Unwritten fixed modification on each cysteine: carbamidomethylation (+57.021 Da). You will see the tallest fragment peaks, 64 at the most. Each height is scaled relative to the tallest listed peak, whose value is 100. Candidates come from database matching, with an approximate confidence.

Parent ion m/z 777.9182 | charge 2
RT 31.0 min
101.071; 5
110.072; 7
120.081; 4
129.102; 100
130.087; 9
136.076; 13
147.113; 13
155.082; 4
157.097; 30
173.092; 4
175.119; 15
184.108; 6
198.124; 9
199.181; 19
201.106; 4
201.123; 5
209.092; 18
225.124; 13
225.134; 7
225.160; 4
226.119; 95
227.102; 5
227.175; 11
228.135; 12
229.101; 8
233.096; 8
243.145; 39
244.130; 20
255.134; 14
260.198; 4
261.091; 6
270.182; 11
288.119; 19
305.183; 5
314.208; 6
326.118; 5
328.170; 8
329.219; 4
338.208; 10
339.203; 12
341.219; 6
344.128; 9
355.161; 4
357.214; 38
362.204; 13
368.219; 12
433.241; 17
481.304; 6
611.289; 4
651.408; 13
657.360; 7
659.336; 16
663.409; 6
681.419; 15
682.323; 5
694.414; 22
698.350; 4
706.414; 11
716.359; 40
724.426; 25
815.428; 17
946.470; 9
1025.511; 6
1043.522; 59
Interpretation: (+43.01)-LINKPMVGPEAGGTK [0.99]
Calculated mass: 1553.8236 Da
Precursor error: -1.1 ppm
Intensity explained: 38%
Bond coverage: 11 of 14
Taxon: Homo sapiens
Precursor neutral mass: 1553.822 Da
Residues whose order the peaks leave open: N3-K4, P9-E10, G13-T14
Annotated peaks: 129.102 = a1, 130.087 = y1-NH3, 147.113 = y1, 157.097 = b1, 270.182 = b2, 305.183 = y3, 328.170 = int PMV, 355.161 = int GPEA, 362.204 = y4, 433.241 = y5, 611.289 = int PMVGPE, 659.336 = y7, 698.350 = y8-H2O, 716.359 = y8, 815.428 = y9, 946.470 = y10, 1025.511 = y11-H2O, 1043.522 = y11

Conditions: Material from Homo sapiens was analysed. Experimental condition: clinical group: histologically normal; time: adult; material: monocytes; extract: basic reversed-phase peptide fractionation; method: basic reversed-phase fractionation, LTQ Orbitrap Velos; fraction: 11. Cleaved with trypsin. Precursors were fragmented using HCD.